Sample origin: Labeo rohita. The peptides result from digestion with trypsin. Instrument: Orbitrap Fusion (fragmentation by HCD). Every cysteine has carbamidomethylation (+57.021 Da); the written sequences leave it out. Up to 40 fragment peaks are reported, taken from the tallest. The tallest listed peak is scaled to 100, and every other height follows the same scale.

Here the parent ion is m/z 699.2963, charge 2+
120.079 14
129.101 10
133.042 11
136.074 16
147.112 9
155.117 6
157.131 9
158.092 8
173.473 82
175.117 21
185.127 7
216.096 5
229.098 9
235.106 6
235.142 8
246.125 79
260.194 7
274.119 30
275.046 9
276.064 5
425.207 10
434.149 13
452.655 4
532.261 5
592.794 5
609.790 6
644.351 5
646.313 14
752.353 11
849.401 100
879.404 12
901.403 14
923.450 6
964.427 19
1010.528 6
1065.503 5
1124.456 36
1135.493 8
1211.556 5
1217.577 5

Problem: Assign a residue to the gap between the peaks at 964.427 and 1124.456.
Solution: A gap of 160.029 fits cysteine (C) with carbamidomethylation, residue mass 160.031.

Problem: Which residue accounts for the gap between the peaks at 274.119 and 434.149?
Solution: The step is 160.030; cysteine (C) with carbamidomethylation has residue mass 160.031 and matches it.

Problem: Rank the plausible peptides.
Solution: CLCDPGYELDR
Probability correct: 0.99

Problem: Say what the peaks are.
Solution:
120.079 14 ?
129.101 10 ?
133.042 11 a1
136.074 16 imm. Y
147.112 9 ?
155.117 6 ?
157.131 9 ?
158.092 8 y1-NH3
173.473 82 ?
175.117 21 y1
185.127 7 ?
216.096 5 ?
229.098 9 ?
235.106 6 ?
235.142 8 ?
246.125 79 a2
260.194 7 ?
274.119 30 b2
275.046 9 ?
276.064 5 internal CD
425.207 10 y7++
434.149 13 b3
452.655 4 ?
532.261 5 ?
592.794 5 ?
609.790 6 ?
644.351 5 ?
646.313 14 ?
752.353 11 y6
849.401 100 y7
879.404 12 ?
901.403 14 ?
923.450 6 ?
964.427 19 y8
1010.528 6 ?
1065.503 5 ?
1124.456 36 y9
1135.493 8 ?
1211.556 5 ?
1217.577 5 ?

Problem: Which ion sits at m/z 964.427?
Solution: m/z 964.427 represents y8, namely the last 8 residues (DPGYELDR), charge 1+.